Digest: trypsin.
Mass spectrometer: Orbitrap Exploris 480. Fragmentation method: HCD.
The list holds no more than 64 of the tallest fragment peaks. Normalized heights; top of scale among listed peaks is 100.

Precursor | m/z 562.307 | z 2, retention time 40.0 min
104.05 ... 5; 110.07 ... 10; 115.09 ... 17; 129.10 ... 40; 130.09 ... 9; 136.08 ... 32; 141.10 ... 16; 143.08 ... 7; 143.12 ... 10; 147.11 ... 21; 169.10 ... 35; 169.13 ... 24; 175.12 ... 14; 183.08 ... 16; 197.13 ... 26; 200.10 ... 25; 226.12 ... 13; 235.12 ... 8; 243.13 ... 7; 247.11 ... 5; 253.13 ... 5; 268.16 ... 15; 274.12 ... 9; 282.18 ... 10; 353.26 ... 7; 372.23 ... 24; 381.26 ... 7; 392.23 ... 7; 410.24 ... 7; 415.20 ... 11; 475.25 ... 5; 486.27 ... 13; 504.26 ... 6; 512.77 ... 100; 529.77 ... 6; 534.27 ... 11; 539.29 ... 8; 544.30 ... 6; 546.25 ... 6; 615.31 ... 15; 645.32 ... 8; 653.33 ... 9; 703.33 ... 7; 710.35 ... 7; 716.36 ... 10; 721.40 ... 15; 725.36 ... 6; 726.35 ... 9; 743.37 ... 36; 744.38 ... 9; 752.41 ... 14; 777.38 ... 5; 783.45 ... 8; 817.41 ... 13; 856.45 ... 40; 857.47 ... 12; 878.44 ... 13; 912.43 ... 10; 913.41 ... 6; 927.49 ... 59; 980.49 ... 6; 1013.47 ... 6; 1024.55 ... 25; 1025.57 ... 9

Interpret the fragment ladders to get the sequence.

The precursor has m/z 562.307 and charge 2+, which gives a neutral mass of 1122.599 Da.

For the y series, read from the C-terminus and start from water plus a proton (19.018):
y1 147.11: +128.09 = K
y3 372.23: +225.12 = a gap that could be P + Q
y4 486.27: +114.04 = N
y5 615.31: +129.04 = E
y6 743.37: +128.06 = Q
y7 856.45: +113.08 = L/I
y8 927.49: +71.04 = A
y9 1024.55: +97.06 = P
Spacing between the final y ion and MH+: 99.06 = V

With a proton (1.007) as the starting point, the b ladder from the N-terminus reads:
b2 197.13: +196.12 = a gap that could be P + V
b3 268.16: +71.03 = A
b4 381.26: +113.10 = L/I
b? 752.41: +371.15 = unidentified residues
Interval from the last b ion to the full peptide (MH+ less H2O): 353.19 = unidentified residues

These steps get as far as VPALQEN(225.12 Da)K, leaving the gaps open. L = Leu or Ile.

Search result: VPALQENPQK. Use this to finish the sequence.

225.12 Da is PQ, whose residues add up to 225.111.
Whole peptide: calculated 1122.603 Da, measured 1122.599.

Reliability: high, 99%
Identified fragments: y9²⁺ = 512.77, y8 = 927.49, y7 = 856.45, y1-H2O = 129.10, y6 = 743.37, internal PA = 169.10, b2 = 197.13, y9 = 1024.55, y3 = 372.23, a2 = 169.13, y1 = 147.11, internal PA-CO = 141.10, y5 = 615.31, b3 = 268.16, b7 = 752.41, y4 = 486.27, internal PQ = 226.12, internal PAL = 282.18, y6-NH3 = 726.35, y1-NH3 = 130.09, internal PALQE = 539.29, a4 = 353.26, b4 = 381.26, y9-NH3²⁺ = 504.26, y6-H2O = 725.36